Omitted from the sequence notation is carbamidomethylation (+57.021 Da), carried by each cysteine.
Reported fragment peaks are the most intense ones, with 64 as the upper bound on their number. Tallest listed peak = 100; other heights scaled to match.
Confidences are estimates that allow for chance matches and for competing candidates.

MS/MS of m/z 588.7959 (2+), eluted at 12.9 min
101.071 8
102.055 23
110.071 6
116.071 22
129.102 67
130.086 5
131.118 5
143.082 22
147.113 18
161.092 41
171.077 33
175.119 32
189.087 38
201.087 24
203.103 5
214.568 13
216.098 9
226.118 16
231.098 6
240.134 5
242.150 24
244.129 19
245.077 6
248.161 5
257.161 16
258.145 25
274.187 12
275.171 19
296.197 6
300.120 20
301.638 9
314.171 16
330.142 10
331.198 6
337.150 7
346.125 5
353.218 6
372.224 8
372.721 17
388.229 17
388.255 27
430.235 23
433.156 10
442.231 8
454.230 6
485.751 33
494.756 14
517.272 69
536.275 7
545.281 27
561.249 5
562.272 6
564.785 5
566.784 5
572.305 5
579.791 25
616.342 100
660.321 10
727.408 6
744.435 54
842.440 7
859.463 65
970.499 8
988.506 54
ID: STEDKVENVR
Est. probability: 0.99
Other contenders: -
Calculated monoisotopic mass: 1175.5782 Da; Backbone bonds with an ion: 9 of 9; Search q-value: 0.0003; Source protein: Uncharacterized protein (apoe.S, A0A974CCW9); Organism: Xenopus laevis
Peaks accounted for:
175.12: y1
274.19: y2
388.23: y3
517.27: y4
616.34: y5
744.44: y6
372.72: y6(2+)
859.46: y7
430.24: y7(2+)
988.51: y8
494.76: y8(2+)
545.28: y9(2+)
189.09: b2
433.16: b4
561.25: b5
660.32: b6
257.16: y2-NH3
727.41: y6-NH3
842.44: y7-NH3
970.50: y8-H2O
485.75: y8-H2O(2+)
536.28: y9-H2O(2+)
171.08: b2-H2O
300.12: b3-H2O
161.09: a2
579.79: prec-H2O(2+)
203.10: int. TE-CO
231.10: int. TE
244.13: int. DK
245.08: int. ED
346.13: int. TED
442.23: int. VENV
102.06: immonium E

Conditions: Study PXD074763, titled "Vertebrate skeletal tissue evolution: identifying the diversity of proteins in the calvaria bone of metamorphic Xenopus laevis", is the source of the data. The sample analysed here came from Xenopus laevis. Peptides were produced with trypsin as the protease. Mass spectrometer Q Exactive HF-X, fragmentation HCD.